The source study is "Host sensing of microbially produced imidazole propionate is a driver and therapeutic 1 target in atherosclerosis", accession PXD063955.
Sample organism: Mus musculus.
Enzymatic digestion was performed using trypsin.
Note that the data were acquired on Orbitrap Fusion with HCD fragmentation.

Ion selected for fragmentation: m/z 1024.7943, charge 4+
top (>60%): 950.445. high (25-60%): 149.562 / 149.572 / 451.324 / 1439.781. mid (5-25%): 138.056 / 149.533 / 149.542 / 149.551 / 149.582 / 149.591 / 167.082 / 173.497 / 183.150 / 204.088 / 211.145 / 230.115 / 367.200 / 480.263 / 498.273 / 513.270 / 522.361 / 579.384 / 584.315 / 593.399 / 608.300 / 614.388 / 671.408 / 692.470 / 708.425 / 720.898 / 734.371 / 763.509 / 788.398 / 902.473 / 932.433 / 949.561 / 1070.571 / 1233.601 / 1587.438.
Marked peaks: y1 +K(tmtpro) 451.324; y2 +Q 579.384; y3 +E 708.425; y9 1439.781; b4 734.371; b6 +SE 950.445; b9 +PSV 1233.601; b6-H2O 932.433; internal TPLW 498.273; internal PSVTQ 513.270
Likeliest peptide: (tmtpro)-QEGDSEPSVTQIADVVTPLWTVPYTEQLEQK(tmtpro)
Confidence in the match: fairly confident
Could also be: -
Calculated monoisotopic mass: 4095.1185 Da
Error: +7.2 ppm
Explained intensity: 38%
Protein: tRNA (uracil-5-)-methyltransferase homolog A (Trmt2a, Q8BNV1)
Position in protein: 147-177
Taxon: Mus musculus
Observed mass: 4095.148 Da